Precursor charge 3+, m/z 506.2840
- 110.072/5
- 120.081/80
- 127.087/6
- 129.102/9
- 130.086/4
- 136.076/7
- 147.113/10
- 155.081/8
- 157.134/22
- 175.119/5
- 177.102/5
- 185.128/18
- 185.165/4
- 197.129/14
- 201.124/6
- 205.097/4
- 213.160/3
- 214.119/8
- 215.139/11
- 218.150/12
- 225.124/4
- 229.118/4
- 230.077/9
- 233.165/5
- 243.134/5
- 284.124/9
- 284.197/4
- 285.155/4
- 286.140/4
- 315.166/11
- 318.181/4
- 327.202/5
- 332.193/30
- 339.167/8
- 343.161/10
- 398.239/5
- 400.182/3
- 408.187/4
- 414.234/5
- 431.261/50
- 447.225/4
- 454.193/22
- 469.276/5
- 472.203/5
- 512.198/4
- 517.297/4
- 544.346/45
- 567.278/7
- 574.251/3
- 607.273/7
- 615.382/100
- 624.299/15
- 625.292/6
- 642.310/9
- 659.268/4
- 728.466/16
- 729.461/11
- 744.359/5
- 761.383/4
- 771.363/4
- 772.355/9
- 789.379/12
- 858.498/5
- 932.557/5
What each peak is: 147.113 (y(1) +K) | 218.150 (y(2) +A) | 332.193 (y(3) +N) | 431.261 (y(4) +V) | 544.346 (y(5) +I) | 615.382 (y(6) +A) | 728.466 (y(7) +I) | 932.557 (y(9) +GF) | 243.134 (b(2) +EL) | 472.203 (b(4) +ND) | 642.310 (b(6) +LG) | 789.379 (b(7) +F) | 129.102 (y(1)-H2O) | 130.086 (y(1)-NH3) | 201.124 (y(2)-NH3) | 315.166 (y(3)-NH3) | 414.234 (y(4)-NH3) | 225.124 (b(2)-H2O) | 339.167 (b(3)-H2O) | 454.193 (b(4)-H2O) | 567.278 (b(5)-H2O) | 624.299 (b(6)-H2O) | 771.363 (b(7)-H2O) | 772.355 (b(7)-NH3) | 215.139 (a(2)) | 761.383 (a(7)) | 157.134 (internal IA-CO) | 177.102 (internal GF-CO) | 185.128 (internal IA) | 185.165 (internal IV-CO) | 205.097 (internal GF) | 213.160 (internal IV) | 214.119 (internal VN) | 229.118 (internal DL) | 230.077 (internal ND) | 284.197 (internal AIV) | 285.155 (internal VNA) | 286.140 (internal DLG) | 318.181 (internal LGF) | 327.202 (internal IVN) | 343.161 (internal LND) | 398.239 (internal AIVN) | 400.182 (internal NDLG) | 120.081 (imm F)
Ranked matches:
* ELNDLGFIAIVNAK (almost certain)
PTMs: none
Molecular formula: C69H113N17O21
Monoisotopic mass: 1515.8297 Da
Matched intensity: 84%
From protein: Type VI secretion system contractile sheath large subunit (tssC, Q0JYF9)
Taxon: Cupriavidus necator

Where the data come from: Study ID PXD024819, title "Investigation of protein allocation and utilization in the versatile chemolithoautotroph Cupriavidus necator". This sample is of Cupriavidus necator H16 origin. Sample conditions: strain: H16 (DSM 428); genome: GCA_000009285.2; material: whole cells; setting: chemostat steady state; medium: minimal medium, ammonium limitation (fructose carbon source); dilution rate: 0.20 per hour. The proteins had been digested by trypsin. Fragment spectra were generated by HCD and measured on Q Exactive HF.